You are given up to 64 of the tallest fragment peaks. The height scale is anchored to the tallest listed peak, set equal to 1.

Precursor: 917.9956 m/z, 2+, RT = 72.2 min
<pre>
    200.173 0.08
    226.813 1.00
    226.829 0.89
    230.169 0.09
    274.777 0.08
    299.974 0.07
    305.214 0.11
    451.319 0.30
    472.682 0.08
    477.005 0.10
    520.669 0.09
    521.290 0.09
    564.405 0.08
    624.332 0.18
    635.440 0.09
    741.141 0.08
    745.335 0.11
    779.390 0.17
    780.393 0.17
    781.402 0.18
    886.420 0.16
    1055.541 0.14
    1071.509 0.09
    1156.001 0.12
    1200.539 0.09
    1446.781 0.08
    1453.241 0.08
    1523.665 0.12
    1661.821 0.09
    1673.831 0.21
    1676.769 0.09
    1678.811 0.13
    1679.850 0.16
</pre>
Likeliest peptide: [+304.2071]-GFDFDGQEALK[+304.2071] (confidence 99%)
Monoisotopic mass: 1833.9758 Da
Explained intensity: 20%
Observed mass: 1833.977 Da
Residues whose order the peaks leave open: G1-D3, F4-D5, G6-Q7
Fragment ions:
<pre>
    200.173 0.08 = unassigned
    226.813 1.00 = unassigned
    226.829 0.89 = unassigned
    230.169 0.09 = unassigned
    274.777 0.08 = unassigned
    299.974 0.07 = unassigned
    305.214 0.11 = cleaved tag
    451.319 0.30 = y1
    472.682 0.08 = unassigned
    477.005 0.10 = unassigned
    520.669 0.09 = unassigned
    521.290 0.09 = unassigned
    564.405 0.08 = y2
    624.332 0.18 = b3
    635.440 0.09 = y3
    741.141 0.08 = unassigned
    745.335 0.11 = unassigned
    779.390 0.17 = unassigned
    780.393 0.17 = unassigned
    781.402 0.18 = unassigned
    886.420 0.16 = b5
    1055.541 0.14 = unassigned
    1071.509 0.09 = b7
    1156.001 0.12 = unassigned
    1200.539 0.09 = b8
    1446.781 0.08 = unassigned
    1453.241 0.08 = unassigned
    1523.665 0.12 = unassigned
    1661.821 0.09 = unassigned
    1673.831 0.21 = unassigned
    1676.769 0.09 = unassigned
    1678.811 0.13 = unassigned
    1679.850 0.16 = unassigned
</pre>

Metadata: The proteins underwent trypsin digestion. Tandem mass spectra were obtained on Orbitrap Fusion Lumos.